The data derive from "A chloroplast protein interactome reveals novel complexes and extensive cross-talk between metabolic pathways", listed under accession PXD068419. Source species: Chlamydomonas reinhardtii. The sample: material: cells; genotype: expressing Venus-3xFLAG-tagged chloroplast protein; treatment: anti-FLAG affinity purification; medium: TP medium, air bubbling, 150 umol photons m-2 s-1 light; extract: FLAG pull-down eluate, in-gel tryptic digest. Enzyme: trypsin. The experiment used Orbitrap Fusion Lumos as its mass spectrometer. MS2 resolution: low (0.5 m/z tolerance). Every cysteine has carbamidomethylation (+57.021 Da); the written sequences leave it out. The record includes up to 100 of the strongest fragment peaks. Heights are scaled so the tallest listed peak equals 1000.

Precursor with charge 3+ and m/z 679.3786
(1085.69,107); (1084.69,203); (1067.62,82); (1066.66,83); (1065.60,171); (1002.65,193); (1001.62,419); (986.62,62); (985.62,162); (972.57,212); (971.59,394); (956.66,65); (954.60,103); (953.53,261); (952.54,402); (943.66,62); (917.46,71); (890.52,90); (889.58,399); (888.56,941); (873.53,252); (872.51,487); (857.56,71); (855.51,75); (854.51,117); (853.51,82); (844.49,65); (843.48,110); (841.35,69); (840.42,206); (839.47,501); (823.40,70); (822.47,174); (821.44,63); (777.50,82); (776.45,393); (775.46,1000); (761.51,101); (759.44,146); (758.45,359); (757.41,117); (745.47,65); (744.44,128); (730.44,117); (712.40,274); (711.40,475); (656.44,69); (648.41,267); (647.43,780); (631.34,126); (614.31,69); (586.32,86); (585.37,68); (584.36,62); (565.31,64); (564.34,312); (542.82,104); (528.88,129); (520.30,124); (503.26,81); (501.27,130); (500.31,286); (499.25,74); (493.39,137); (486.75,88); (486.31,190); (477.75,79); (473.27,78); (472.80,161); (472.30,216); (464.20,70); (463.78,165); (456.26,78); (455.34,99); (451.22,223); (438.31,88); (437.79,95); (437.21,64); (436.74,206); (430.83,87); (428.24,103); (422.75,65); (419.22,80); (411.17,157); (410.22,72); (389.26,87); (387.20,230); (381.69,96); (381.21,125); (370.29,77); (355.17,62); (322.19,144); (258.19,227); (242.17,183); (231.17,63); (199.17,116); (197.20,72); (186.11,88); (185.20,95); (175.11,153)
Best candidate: KIKESTGQVLLQFLEM[+15.9949]R, probability 99%
Chemical formula: C90H154N24O27S; Precursor mass error: +0.2 ppm; Cleavages seen: 14 of 16; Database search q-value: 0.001; Source protein: Small ribosomal subunit protein uS4c (rps4, P48270); Location: 95-111; Protein's organism: Chlamydomonas reinhardtii; Observed mass: 2035.114 Da
Peak assignments:
y1+ 175.11
b2+ 242.17
y2+ 322.19
b3+ 370.29
b8++ 436.74
y3+ 451.22
b9++ 486.31
b4+ 499.25
b10++ 542.82
y4+ 564.34
y4+ iso1 565.31
b5+ 586.32
y5+ 711.40
y5+ iso1 712.40
b7+ 744.44
b7+ iso1 745.47
y6-H2O+ 821.44
y6-NH3+ 822.47
y6-NH3+ iso1 823.40
y6+ 839.47
y6+ iso1 840.42
b8-H2O+ 854.51
b8+ 872.51
b8+ iso1 873.53
y7+ 952.54
y7+ iso1 953.53
b9+ 971.59
b9+ iso1 972.57
y8+ 1065.60
y8+ iso1 1066.66
b10+ 1084.69
b10+ iso1 1085.69